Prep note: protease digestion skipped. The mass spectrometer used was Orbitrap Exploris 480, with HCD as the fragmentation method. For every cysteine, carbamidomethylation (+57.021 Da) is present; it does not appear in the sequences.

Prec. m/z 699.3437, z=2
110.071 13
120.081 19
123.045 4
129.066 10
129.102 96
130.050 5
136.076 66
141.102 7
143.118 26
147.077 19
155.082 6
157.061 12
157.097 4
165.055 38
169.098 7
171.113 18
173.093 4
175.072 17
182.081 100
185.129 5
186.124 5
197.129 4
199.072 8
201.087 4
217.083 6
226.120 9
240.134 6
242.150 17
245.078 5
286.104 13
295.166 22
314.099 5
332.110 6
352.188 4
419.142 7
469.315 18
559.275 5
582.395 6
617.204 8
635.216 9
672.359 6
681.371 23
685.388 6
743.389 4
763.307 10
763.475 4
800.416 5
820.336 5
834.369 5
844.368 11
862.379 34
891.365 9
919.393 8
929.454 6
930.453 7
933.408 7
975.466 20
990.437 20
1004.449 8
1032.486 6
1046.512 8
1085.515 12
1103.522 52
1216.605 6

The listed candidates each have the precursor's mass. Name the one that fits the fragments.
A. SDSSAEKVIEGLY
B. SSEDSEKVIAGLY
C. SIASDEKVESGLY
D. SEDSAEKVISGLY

It's B: SSEDSEKVIAGLY. Totals of matched b and y ions: 6 for A, 13 for B, 6 for C and 9 for D.

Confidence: 0.99
Ions assigned:
int AG 129.066
Imm-Y 136.076
int GL-CO 143.118
a2 147.077
b2-H2O 157.061
int GL 171.113
b2 175.072
y1 182.081
int IA 185.129
int SE-H2O 199.072
int SE 217.083
int IAG 242.150
int ED 245.078
b3-H2O 286.104
y2 295.166
int SED-H2O 314.099
int SED 332.110
y3 352.188
b4 419.142
b6-H2O 617.204
b6 635.216
b7 763.307
y7 763.475
b8-H2O 844.368
b8 862.379
b9 975.466
b10 1046.512
b11-H2O 1085.515
b11 1103.522
b12 1216.605